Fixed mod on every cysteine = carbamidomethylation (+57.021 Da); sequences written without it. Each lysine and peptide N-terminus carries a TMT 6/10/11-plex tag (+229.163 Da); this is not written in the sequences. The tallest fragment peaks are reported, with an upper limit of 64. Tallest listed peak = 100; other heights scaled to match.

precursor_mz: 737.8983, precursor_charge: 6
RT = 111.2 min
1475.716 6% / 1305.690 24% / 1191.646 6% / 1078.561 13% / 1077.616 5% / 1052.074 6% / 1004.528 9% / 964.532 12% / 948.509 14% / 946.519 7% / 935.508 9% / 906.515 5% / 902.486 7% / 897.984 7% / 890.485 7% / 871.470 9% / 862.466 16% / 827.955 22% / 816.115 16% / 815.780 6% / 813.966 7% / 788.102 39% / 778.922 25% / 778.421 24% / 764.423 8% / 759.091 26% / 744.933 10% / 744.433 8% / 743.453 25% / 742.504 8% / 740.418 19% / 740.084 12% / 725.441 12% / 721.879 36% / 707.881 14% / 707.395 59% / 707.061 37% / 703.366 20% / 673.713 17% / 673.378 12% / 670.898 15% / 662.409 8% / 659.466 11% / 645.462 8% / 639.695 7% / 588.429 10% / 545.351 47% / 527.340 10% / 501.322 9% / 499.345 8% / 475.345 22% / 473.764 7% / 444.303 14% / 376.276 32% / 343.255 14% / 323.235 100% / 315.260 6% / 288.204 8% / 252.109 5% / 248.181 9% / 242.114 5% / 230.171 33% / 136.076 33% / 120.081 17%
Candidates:
1. LTTPTYGDLNHLVSATM(ox)SGVTTCLRFPGQLNADLRK (99%)
PTMs: oxidation on M17
Theoretical neutral mass: 4421.3241 Da
Explained intensity: 78%
Cleavages seen: 22 of 35
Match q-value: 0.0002
Observed mass: 4421.346 Da
Residues the ladder does not order: P4-T5, G7-D8, A15-M17, C23-R25, P27-D33, L34-R35
Matched peaks: y3^2+ 323.235, y16^3+ isotope 707.395, b3 545.351, y19^3+ 788.102, y16^3+ 707.061, b11^2+ 721.879, Imm-Y 136.076, cleaved tag 230.171, y1 376.276, y18^3+ 759.091, b12^2+ isotope 778.922, b5 743.453, b12^2+ 778.421, b10 1305.690, b13^2+ 827.955, y17^3+ isotope 740.418, Imm-F 120.081, y15^3+ isotope 673.713, b14-H2O^2+ 862.466, y10^2+ 670.898, b16-H2O^2+ 948.509, b1 343.255, b2 444.303, b8 1078.561, y15^3+ 673.378, b5-H2O 725.441, y17^3+ 740.084, y11^2+ isotope 744.933, b3-H2O 527.340, b14^2+ 871.470, y11^2+ 744.433, y3 645.462, y12-NH3^2+ 813.966, y14^3+ 639.695, b15-H2O^2+ 897.984, b9 1191.646, a1 315.260, NH internal 252.109, b6 906.515

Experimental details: Biological source: Mus musculus. Sample conditions: material: spinal cord, Triton X-100 insoluble fraction; extract: 0.5% Triton X-100 insoluble fraction. Digestion: trypsin. The instrument used was Orbitrap Fusion Lumos.